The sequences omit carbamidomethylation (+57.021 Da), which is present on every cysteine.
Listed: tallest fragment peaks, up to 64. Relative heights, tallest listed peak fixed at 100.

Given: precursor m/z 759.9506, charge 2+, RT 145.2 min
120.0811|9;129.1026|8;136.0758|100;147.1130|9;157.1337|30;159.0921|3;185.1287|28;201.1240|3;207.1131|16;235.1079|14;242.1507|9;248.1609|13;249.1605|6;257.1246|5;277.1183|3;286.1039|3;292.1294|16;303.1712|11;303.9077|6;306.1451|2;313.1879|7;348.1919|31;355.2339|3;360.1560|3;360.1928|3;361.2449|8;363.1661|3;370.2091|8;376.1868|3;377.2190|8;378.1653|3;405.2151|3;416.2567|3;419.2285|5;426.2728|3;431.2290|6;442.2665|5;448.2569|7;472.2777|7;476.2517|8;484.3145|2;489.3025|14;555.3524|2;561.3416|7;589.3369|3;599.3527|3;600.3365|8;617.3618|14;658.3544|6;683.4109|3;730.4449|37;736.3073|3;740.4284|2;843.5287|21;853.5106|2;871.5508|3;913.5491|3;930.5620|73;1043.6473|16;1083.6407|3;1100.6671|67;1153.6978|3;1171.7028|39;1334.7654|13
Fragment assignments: 147.1130 = y1; 248.1609 = y2; 361.2449 = y3; 489.3025 = y4; 617.3618 = y5; 730.4449 = y6; 843.5287 = y7; 930.5620 = y8; 1043.6473 = y9; 1100.6671 = y10; 1171.7028 = y11; 1334.7654 = y12; 185.1287 = b2; 348.1919 = b3; 419.2285 = b4; 476.2517 = b5; 589.3369 = b6; 129.1026 = y1-H2O; 472.2777 = y4-NH3; 599.3527 = y5-H2O; 600.3365 = y5-NH3; 1083.6407 = y10-NH3; 1153.6978 = y11-H2O; 658.3544 = b7-H2O; 157.1337 = a2; 448.2569 = a5; 561.3416 = a6; 201.1240 = int(LS); 207.1131 = int(YA-CO); 235.1079 = int(YA); 242.1507 = int(LQ); 257.1246 = int(QQ); 292.1294 = int(YAG); 355.2339 = int(LLQ); 370.2091 = int(LQQ); 405.2151 = int(LYAG); 442.2665 = int(SLLQ); 136.0758 = immonium Y
ID: ALYAGLSLLQQLTK
Confidence: 99%
Calculated monoisotopic mass: 1517.8817 Da
Share of listed intensity explained: 86%
Backbone bonds with an ion: 12 of 13
Protein match: Gasdermin-A (GSDMA, Q96QA5)
Position in protein: 430-443
Taxon: Homo sapiens
Neutral mass: 1517.887 Da
Order not fixed by the main ion series: A1-L2

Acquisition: Taxon: Homo sapiens. Experimental condition: material: stimulated saliva; extract: LysC and trypsin digest; method: nano-LC C18 reversed phase, Q Exactive HF, top12 DDA HCD. Fragment ions were generated by HCD.